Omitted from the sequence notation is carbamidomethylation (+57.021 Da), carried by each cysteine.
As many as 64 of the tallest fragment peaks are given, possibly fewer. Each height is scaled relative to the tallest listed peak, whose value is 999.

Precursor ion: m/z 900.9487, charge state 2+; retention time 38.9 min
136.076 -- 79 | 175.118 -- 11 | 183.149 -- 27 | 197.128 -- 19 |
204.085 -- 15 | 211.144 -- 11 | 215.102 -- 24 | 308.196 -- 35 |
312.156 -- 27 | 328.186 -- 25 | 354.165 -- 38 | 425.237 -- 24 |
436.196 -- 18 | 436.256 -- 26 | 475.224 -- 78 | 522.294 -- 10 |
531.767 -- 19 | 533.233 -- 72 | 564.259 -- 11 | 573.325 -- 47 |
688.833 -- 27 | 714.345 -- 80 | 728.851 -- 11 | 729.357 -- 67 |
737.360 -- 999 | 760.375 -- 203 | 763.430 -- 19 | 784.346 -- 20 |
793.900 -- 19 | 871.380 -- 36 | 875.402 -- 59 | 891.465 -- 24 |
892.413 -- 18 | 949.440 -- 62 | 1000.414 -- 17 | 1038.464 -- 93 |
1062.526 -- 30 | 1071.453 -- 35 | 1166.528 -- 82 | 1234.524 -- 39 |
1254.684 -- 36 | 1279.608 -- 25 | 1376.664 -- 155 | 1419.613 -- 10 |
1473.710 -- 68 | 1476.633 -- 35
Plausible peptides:
1) VDLPPIQYDPVQCTR (prob. 0.99)
Formula: C79H125N21O25S
Calculated monoisotopic mass: 1799.8876 Da
Error: -2.6 ppm
Matched intensity: 76%
Bonds covered: 11 of 14
Protein: Protein transport protein SEC23 (NEZAVI_LOCUS3191, A0A9P0E633)
Position in protein: 49-63
Protein's organism: Nezara viridula
Stretches of unproven order: V1-D2, P10-V11, C13-T14
Peak identities: {"y1": 175.12, "y3": 436.20, "y4": 564.26, "y6": 760.38, "y7": 875.40, "y8": 1038.46, "y9": 1166.53, "y10": 1279.61, "y11": 1376.66, "y11(2+)": 688.83, "y12": 1473.71, "y12(2+)": 737.36, "y13(2+)": 793.90, "b2": 215.10, "b3": 328.19, "b4": 425.24, "b5": 522.29, "b7": 763.43, "y12-NH3(2+)": 728.85, "int. LP-CO": 183.15, "int. PV": 197.13, "int. LP": 211.14, "int. LPP": 308.20, "int. DPV": 312.16, "int. PPIQ": 436.26, "int. PPIQYD": 714.35, "immonium Y": 136.08}

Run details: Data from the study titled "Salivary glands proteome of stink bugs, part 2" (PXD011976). In terms of species, the sample is from Nezara viridula. Proteins were proteolysed with trypsin. The instrument in this experiment was Q Exactive Plus.